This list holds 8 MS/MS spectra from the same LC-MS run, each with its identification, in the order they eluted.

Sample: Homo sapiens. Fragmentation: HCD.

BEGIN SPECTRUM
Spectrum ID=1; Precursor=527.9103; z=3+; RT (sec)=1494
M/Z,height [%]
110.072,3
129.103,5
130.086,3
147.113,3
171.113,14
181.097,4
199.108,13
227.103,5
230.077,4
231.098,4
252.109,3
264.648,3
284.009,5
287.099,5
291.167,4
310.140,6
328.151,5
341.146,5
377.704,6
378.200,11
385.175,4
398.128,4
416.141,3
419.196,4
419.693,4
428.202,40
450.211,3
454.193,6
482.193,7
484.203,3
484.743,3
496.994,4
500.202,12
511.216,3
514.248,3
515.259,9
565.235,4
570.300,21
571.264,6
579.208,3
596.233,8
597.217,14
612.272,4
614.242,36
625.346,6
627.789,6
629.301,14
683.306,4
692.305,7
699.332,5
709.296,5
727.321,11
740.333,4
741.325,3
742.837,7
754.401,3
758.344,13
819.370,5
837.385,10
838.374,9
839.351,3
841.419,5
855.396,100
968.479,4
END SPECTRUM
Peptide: PTEGDNLPENHSGSK
Est. probability: 99%
Close rivals: nothing close
Mods: none
Elemental formula: C64H100N20O27
Monoisotopic mass: 1580.7067 Da
Precursor mass error: +1.5 ppm
Cleavages seen: 13 of 14
Measured neutral mass: 1580.709 Da
Ion assignments:
- imm(H), 110.072
- y1-18, 129.103
- y1-17, 130.086
- y1, 147.113
- a2, 171.113
- b2-18, 181.097
- b2, 199.108
- int. PE, 227.103
- int. DN, 230.077
- int. TE, 231.098
- int. NH, 252.109
- int. GDN, 287.099
- y3, 291.167
- b3-18, 310.140
- b3, 328.151
- int. PEN, 341.146
- y4, 378.200
- b4, 385.175
- int. EGDN, 416.141
- y8-18^2, 419.196
- y8-17^2, 419.693
- y8^2, 428.202
- b5-18, 482.193
- y9^2, 484.743
- b5, 500.202
- y5, 515.259
- int. PENHS, 565.235
- b6-18, 596.233
- b6-17, 597.217
- y6-17, 612.272
- b6, 614.242
- y12^2, 627.789
- y6, 629.301
- y13-18^2, 683.306
- y13^2, 692.305
- a7, 699.332
- b14-18^2, 709.296
- b7, 727.321
- y7-18, 740.333
- y7-17, 741.325
- y14^2, 742.837
- y7, 758.344
- y8-18, 837.385
- y8-17, 838.374
- y8, 855.396
- y9, 968.479

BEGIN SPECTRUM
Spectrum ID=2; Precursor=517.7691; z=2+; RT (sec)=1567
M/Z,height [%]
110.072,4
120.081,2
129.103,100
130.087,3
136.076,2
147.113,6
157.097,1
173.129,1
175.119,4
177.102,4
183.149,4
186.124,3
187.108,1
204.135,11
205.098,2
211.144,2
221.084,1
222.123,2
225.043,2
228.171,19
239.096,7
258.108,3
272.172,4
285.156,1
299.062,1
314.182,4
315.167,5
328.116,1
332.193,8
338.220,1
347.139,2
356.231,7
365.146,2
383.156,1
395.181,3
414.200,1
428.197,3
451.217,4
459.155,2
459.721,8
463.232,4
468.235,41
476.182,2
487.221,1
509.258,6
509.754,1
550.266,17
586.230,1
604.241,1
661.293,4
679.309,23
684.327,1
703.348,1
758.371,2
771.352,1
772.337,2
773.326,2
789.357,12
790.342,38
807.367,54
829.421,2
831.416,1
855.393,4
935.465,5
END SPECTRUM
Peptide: VKQESMQGK
Est. probability: 99%
Close rivals: nothing close
Mods: none
Elemental formula: C42H75N13O15S
Monoisotopic mass: 1033.5226 Da
Precursor mass error: +1.0 ppm
Cleavages seen: 8 of 8
Measured neutral mass: 1033.524 Da
Ion assignments:
- y1-18, 129.103
- y1-17, 130.087
- y1, 147.113
- y2-18, 186.124
- y2-17, 187.108
- y2, 204.135
- b2-17, 211.144
- b2, 228.171
- int. QE, 258.108
- y3-18, 314.182
- y3-17, 315.167
- y3, 332.193
- b3-18, 338.220
- int. SMQ, 347.139
- b3, 356.231
- y7-18^2, 395.181
- y8-17^2, 459.721
- y4, 463.232
- y8^2, 468.235
- int. QESM, 476.182
- p-17^2, 509.258
- y5, 550.266
- y6-18, 661.293
- y6, 679.309
- b6, 703.348
- y7-18, 789.357
- y7-17, 790.342
- y7, 807.367
- y8, 935.465

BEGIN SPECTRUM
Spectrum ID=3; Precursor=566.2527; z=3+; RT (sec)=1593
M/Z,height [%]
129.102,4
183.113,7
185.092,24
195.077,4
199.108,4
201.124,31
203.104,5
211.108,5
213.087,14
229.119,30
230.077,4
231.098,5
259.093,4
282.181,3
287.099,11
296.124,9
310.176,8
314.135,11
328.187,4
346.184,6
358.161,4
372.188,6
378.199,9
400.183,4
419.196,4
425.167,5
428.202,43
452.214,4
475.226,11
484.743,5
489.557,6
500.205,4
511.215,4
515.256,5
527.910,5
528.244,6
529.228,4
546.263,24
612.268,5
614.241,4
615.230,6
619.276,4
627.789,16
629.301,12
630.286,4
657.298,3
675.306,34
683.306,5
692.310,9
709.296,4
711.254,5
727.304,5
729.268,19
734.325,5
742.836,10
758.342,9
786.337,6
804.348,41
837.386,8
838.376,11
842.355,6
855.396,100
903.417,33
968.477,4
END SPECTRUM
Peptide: DPTEGDNLPENHSGSK
Est. probability: 99%
Close rivals: nothing close
Mods: none
Elemental formula: C68H105N21O30
Monoisotopic mass: 1695.7336 Da
Precursor mass error: +1.6 ppm
Cleavages seen: 11 of 15
Measured neutral mass: 1695.736 Da
Ion assignments:
- y1-18, 129.102
- a2, 185.092
- b2-18, 195.077
- int. PT, 199.108
- int. TE-28, 203.104
- b2, 213.087
- int. DN, 230.077
- int. TE, 231.098
- int. GDN, 287.099
- b3-18, 296.124
- b3, 314.135
- y4, 378.199
- int. GDNL, 400.183
- y8-18^2, 419.196
- b4-18, 425.167
- y8^2, 428.202
- y9^2, 484.743
- y5, 515.256
- y15^3, 527.910
- y15^3+i, 528.244
- y6-17, 612.268
- int. PTEGDN, 614.241
- b6, 615.230
- y12-17^2, 619.276
- y12^2, 627.789
- y6, 629.301
- y13-18^2, 683.306
- y13^2, 692.310
- b7-18, 711.254
- b7, 729.268
- y14-17^2, 734.325
- y14^2, 742.836
- y7, 758.342
- y8-18, 837.386
- y8-17, 838.376
- b8, 842.355
- y8, 855.396
- y9, 968.477

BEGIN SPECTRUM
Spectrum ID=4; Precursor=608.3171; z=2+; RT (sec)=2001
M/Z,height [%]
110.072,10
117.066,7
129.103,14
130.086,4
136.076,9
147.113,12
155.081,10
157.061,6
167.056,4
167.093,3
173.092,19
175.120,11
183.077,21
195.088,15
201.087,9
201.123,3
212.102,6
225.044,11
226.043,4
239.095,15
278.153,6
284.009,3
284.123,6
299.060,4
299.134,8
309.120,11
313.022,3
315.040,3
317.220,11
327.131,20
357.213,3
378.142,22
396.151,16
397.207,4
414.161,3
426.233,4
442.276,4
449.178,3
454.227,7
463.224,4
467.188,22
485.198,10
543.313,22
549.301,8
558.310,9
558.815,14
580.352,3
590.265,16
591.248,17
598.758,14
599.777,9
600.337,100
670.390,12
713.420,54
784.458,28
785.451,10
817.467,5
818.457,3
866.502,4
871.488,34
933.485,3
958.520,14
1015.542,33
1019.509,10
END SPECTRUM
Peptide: Q(+0.98)AGSSAIGPEGLK
Est. probability: 99%
Close rivals: nothing close
Mods: deamidation on Q1
Elemental formula: C51H86N14O20
Monoisotopic mass: 1214.6143 Da
Precursor mass error: +4.4 ppm
Cleavages seen: 9 of 12
Measured neutral mass: 1214.620 Da
Ion assignments:
- y1-18, 129.103
- y1-17, 130.086
- y1, 147.113
- int. GP, 155.081
- a2, 173.092
- b2-18, 183.077
- b2, 201.087
- int. GPE, 284.123
- y3, 317.220
- b4-18, 327.131
- y7^2, 357.213
- int. IGPE, 397.207
- b5-18, 414.161
- b6-18, 485.198
- y5, 543.313
- y6, 600.337
- y7, 713.420
- y8, 784.458
- y9, 871.488
- y10, 958.520
- y11, 1015.542

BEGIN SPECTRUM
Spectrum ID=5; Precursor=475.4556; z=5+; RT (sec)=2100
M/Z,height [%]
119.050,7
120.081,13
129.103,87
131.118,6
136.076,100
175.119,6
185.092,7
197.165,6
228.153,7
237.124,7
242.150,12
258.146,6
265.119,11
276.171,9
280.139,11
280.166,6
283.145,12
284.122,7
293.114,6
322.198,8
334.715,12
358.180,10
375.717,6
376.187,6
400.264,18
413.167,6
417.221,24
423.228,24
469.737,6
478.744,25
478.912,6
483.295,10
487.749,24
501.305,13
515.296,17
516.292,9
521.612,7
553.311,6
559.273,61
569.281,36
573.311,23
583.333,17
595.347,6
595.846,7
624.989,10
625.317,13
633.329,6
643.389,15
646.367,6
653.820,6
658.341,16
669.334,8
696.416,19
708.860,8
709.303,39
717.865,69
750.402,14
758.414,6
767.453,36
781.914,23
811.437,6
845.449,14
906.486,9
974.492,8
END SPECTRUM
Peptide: KITGTYFKPSLYESDKDRPK
Est. probability: 99%
Close rivals: nothing close
Mods: none
Elemental formula: C108H169N27O33
Monoisotopic mass: 2372.2376 Da
Precursor mass error: +1.7 ppm
Cleavages seen: 11 of 19
Measured neutral mass: 2372.242 Da
Ion assignments:
- imm(F), 120.081
- y1-18, 129.103
- imm(Y), 136.076
- int. PS, 185.092
- int. TY-28, 237.124
- b5-18^2, 242.150
- int. TY, 265.119
- int. FK, 276.171
- int. YE, 293.114
- y5^2, 322.198
- y3, 400.264
- y7^2, 423.228
- y8-18^2, 478.744
- y12^3, 478.912
- b5-18, 483.295
- y8^2, 487.749
- b5, 501.305
- y4, 515.296
- y13^3, 521.612
- b10-18^2, 553.311
- y9^2, 569.281
- y15^3, 624.989
- y5, 643.389
- y11^2, 669.334
- y12-18^2, 708.860
- y12^2, 717.865
- y6, 758.414
- y13^2, 781.914
- b7, 811.437
- y7, 845.449
- y8, 974.492

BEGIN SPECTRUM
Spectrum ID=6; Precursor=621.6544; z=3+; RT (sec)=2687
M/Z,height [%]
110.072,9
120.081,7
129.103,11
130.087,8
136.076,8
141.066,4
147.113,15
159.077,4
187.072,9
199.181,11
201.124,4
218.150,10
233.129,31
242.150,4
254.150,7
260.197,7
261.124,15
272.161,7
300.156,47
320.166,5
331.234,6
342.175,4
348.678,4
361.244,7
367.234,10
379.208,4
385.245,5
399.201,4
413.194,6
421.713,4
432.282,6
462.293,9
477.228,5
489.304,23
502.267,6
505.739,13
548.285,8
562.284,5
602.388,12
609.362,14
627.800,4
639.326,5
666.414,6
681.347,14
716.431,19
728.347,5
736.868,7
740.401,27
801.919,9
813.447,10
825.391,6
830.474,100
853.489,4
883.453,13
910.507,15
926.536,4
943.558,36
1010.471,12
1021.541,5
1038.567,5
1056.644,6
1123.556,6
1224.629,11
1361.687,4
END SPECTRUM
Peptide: PYLQHGEQGIMFTTLK
Est. probability: 99%
Close rivals: nothing close
Mods: none
Elemental formula: C85H131N21O24S
Monoisotopic mass: 1861.9397 Da
Precursor mass error: +0.9 ppm
Cleavages seen: 14 of 15
Measured neutral mass: 1861.941 Da
Ion assignments:
- imm(H), 110.072
- imm(F), 120.081
- y1-18, 129.103
- y1-17, 130.087
- imm(Y), 136.076
- y1, 147.113
- int. GE-28, 159.077
- int. GE, 187.072
- a2, 233.129
- int. LQ, 242.150
- y2, 260.197
- b2, 261.124
- b5^2, 320.166
- b6^2, 348.678
- y3, 361.244
- int. LQH, 379.208
- b7^2, 413.194
- y4, 462.293
- b8^2, 477.228
- b4, 502.267
- b9^2, 505.739
- b10^2, 562.284
- y5, 609.362
- b11^2, 627.800
- b5, 639.326
- y12^2, 681.347
- y13-17^2, 736.868
- y6, 740.401
- y14^2, 801.919
- b7, 825.391
- y7, 853.489
- y15^2, 883.453
- y8, 910.507
- b9, 1010.471
- y9-17, 1021.541
- y9, 1038.567
- b10, 1123.556
- y11, 1224.629
- y12, 1361.687

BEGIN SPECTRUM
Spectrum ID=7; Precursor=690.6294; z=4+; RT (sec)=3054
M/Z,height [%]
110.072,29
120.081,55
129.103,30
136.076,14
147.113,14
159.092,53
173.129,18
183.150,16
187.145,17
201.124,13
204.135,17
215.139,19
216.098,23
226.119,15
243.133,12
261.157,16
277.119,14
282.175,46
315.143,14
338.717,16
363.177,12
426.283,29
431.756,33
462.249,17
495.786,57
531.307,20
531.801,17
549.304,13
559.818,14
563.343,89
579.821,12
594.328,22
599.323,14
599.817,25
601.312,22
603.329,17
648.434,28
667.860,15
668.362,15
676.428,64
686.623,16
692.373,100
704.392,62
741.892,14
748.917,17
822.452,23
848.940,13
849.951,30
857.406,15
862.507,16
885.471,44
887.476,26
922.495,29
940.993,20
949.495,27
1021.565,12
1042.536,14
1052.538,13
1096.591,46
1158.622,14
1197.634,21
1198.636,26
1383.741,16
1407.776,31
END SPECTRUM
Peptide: RGLVHIWQAGSFPITPERLPGWGGK
Est. probability: 99%
Close rivals: nothing close
Mods: none
Elemental formula: C129H195N37O31
Monoisotopic mass: 2758.4820 Da
Precursor mass error: +2.4 ppm
Cleavages seen: 15 of 24
Measured neutral mass: 2758.488 Da
Ion assignments:
- imm(H), 110.072
- imm(F), 120.081
- y1-18, 129.103
- y1, 147.113
- imm(W), 159.092
- int. IT-28, 187.145
- y2, 204.135
- int. IT, 215.139
- int. AGS, 216.098
- y3, 261.157
- b5^2, 282.175
- int. WQ, 315.143
- b6^2, 338.717
- b4, 426.283
- b7^2, 431.756
- b8^2, 495.786
- b9^2, 531.307
- b10^2, 559.818
- b5, 563.343
- b11-18^2, 594.328
- y11^2, 599.323
- y6, 601.312
- b11^2, 603.329
- a6, 648.434
- b12-18^2, 667.860
- b12-18^2+i, 668.362
- b6, 676.428
- y13^2, 704.392
- y16^2, 849.951
- b7, 862.507
- y17^2, 885.471
- y18-17^2, 940.993
- y18^2, 949.495
- y19^2, 1042.536
- y10, 1096.591
- y11, 1197.634
- y11+i, 1198.636
- y13, 1407.776

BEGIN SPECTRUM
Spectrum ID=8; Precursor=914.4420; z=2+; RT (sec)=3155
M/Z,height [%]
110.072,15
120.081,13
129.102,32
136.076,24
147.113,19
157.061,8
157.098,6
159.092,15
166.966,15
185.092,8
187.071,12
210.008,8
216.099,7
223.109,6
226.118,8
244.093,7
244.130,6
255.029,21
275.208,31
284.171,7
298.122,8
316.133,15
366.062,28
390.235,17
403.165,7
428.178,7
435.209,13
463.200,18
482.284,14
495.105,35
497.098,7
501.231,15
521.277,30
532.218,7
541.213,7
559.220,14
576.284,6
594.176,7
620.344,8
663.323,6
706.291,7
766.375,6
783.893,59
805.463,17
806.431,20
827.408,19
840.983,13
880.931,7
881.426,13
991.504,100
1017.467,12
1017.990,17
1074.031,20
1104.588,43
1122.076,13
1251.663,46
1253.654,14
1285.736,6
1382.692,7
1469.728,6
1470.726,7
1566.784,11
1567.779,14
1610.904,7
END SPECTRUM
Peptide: SSSPSMFIGQWVMDKK
Est. probability: 99%
Close rivals: nothing close
Mods: none
Elemental formula: C81H126N20O24S2
Monoisotopic mass: 1826.8695 Da
Precursor mass error: -0.0 ppm
Cleavages seen: 13 of 15
Measured neutral mass: 1826.869 Da
Ion assignments:
- imm(F), 120.081
- y1-18, 129.102
- y1, 147.113
- b2-18, 157.061
- int. SP-28, 157.098
- imm(W), 159.092
- int. SP, 185.092
- b3-18, 244.093
- int. DK, 244.130
- y2, 275.208
- int. PSM-18, 298.122
- int. PSM, 316.133
- y3, 390.235
- int. SPSM, 403.165
- b5-18, 428.178
- int. PSMF, 463.200
- y4, 521.277
- b6-18, 559.220
- int. PSMFI, 576.284
- y5, 620.344
- b7-18, 706.291
- y13^2, 783.893
- y6, 806.431
- y14^2, 827.408
- y8, 991.504
- y9, 1104.588
- y10, 1251.663
- y11, 1382.692
- y12, 1469.728
- y12+i, 1470.726
- y13, 1566.784
- y13+i, 1567.779